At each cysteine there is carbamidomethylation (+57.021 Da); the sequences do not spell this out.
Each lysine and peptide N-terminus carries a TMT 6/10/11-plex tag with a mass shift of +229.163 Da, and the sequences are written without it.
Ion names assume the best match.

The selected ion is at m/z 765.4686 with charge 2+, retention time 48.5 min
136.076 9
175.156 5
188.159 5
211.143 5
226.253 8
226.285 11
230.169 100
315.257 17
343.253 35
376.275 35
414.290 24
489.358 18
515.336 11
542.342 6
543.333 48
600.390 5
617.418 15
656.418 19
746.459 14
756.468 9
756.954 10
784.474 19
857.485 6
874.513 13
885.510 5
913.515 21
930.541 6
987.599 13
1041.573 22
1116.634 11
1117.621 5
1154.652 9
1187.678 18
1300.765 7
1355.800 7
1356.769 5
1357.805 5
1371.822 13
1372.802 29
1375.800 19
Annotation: 376.275 = y1, 489.358 = y2, 617.418 = y3, 746.459 = y4, 874.513 = y5, 987.599 = y6, 1116.634 = y7, 1187.678 = y8, 343.253 = b1, 414.290 = b2, 543.333 = b3, 656.418 = b4, 784.474 = b5, 913.515 = b6, 1041.573 = b7, 1154.652 = b8, 600.390 = y3-NH3, 857.485 = y5-NH3, 315.257 = a1, 515.336 = a3, 756.954 = p-NH3++, 230.169 = intact tag
Sequence: LAELQEQLK (very strong)
Chemical formula: C63[13C]8H122N14[15N]2O20; Calculated mass: 1528.9230 Da; Explained intensity: 75%; Bond coverage: 8 of 8; Observed mass: 1528.923 Da

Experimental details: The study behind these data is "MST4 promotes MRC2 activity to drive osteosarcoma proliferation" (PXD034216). Sample source (organism): Homo sapiens. Sample details: strain: SaOS-2; material: osteosarcoma cells; tmt mix: MST4 overexpression and empty vector control, three replicates each. Protease used: trypsin. The mass spectrometer used was Orbitrap Fusion, with HCD as the fragmentation method.